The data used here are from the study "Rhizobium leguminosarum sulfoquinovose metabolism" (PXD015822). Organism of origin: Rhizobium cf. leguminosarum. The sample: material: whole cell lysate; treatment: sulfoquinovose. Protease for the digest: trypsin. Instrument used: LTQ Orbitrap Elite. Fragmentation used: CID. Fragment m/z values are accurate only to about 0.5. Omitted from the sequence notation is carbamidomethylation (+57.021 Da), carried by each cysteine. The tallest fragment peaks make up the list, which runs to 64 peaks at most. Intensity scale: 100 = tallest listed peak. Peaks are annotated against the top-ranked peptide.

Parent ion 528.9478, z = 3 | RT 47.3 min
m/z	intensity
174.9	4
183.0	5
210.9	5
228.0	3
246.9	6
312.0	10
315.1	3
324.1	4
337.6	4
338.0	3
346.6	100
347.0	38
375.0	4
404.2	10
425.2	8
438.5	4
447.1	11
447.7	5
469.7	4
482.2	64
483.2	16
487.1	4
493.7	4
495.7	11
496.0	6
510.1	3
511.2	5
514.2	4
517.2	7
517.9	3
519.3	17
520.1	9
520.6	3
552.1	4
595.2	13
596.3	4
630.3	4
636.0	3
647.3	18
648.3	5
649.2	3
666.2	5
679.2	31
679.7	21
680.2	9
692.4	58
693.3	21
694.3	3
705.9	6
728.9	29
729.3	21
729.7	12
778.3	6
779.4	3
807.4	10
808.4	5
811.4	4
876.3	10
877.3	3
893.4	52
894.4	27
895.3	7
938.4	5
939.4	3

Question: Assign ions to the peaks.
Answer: 312.0 -> y2, 425.2 -> y3, 482.2 -> y4, 595.2 -> y5, 692.4 -> y6, 346.6 -> y6^2+, 807.4 -> y7, 404.2 -> y7^2+, 938.4 -> y8, 469.7 -> y8^2+, 679.2 -> y12^2+, 728.9 -> y13^2+, 228.0 -> b2, 315.1 -> b3, 519.3 -> b5, 647.3 -> b6, 324.1 -> b6^2+, 778.3 -> b7, 893.4 -> b8, 447.1 -> b8^2+, 495.7 -> b9^2+, 705.9 -> b13^2+, 876.3 -> b8-17, 483.2 -> y4 isotope, 596.3 -> y5 isotope, 648.3 -> b6 isotope, 693.3 -> y6 isotope, 779.4 -> b7 isotope, 808.4 -> y7 isotope, 877.3 -> b8-17 isotope, 894.4 -> b8 isotope, 939.4 -> y8 isotope

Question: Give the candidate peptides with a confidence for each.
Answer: KVSGFQMDPLGIHR [99%]

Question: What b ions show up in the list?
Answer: b2, b3, b5, b6, b7, b8, b9 and b13.

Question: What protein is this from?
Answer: ABC transporter substrate-binding protein (EHI47_07600, A0A444I6Y0, Rhizobium leguminosarum), residues 510 to 523 (other genes whose proteins hold it: 2).

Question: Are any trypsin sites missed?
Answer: 1, C-terminal to K1.

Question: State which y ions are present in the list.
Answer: y2, y3, y4, y5, y6, y7, y8, y12 and y13.